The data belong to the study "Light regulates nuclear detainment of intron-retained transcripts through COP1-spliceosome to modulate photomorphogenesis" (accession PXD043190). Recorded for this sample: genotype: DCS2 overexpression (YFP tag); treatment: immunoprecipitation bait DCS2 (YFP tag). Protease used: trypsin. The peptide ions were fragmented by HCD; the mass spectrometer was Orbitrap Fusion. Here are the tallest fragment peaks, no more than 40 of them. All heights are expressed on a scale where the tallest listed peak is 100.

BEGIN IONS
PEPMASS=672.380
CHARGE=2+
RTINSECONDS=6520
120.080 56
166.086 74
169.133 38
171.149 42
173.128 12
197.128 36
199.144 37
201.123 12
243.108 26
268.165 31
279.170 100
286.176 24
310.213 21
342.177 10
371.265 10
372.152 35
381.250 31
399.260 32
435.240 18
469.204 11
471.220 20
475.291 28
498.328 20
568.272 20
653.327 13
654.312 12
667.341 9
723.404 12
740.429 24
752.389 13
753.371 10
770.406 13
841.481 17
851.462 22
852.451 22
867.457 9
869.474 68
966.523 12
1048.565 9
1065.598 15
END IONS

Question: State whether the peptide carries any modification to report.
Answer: The answer is no.

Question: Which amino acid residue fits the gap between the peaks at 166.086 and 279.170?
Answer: Observed difference: 113.084. Matching residue: leucine or isoleucine (L/I). Residue mass: 113.084.

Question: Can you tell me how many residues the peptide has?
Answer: A total of 12 residues.

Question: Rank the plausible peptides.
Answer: VVSIVNQEPVLF
Assignment confidence: 99%
Other possibilities: none

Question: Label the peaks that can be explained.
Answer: [(166.086, "y1"), (279.170, "y2"), (475.291, "y4"), (199.144, "b2"), (286.176, "b3"), (399.260, "b4"), (498.328, "b5"), (740.429, "b7"), (869.474, "b8"), (966.523, "b9"), (1065.598, "b10"), (268.165, "b3-H2O"), (381.250, "b4-H2O"), (723.404, "b7-NH3"), (851.462, "b8-H2O"), (852.451, "b8-NH3"), (1048.565, "b10-NH3"), (171.149, "a2"), (371.265, "a4"), (841.481, "a8"), (169.133, "int(PV-CO)"), (173.128, "int(SI-CO)"), (197.128, "int(PV)"), (201.123, "int(SI)"), (243.108, "int(NQ)"), (310.213, "int(PVL)"), (342.177, "int(VNQ)"), (372.152, "int(NQE)"), (469.204, "int(NQEP)"), (471.220, "int(VNQE)"), (120.080, "imm(F)")]

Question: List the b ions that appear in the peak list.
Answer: b2, b3, b4, b5, b7, b8, b9 and b10.

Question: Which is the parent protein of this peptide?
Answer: ABC transporter B family member 28 (ABCB28, Q8LPQ6), residues 547 to 558; it is shared, with other genes numbering 3.

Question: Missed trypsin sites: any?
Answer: No.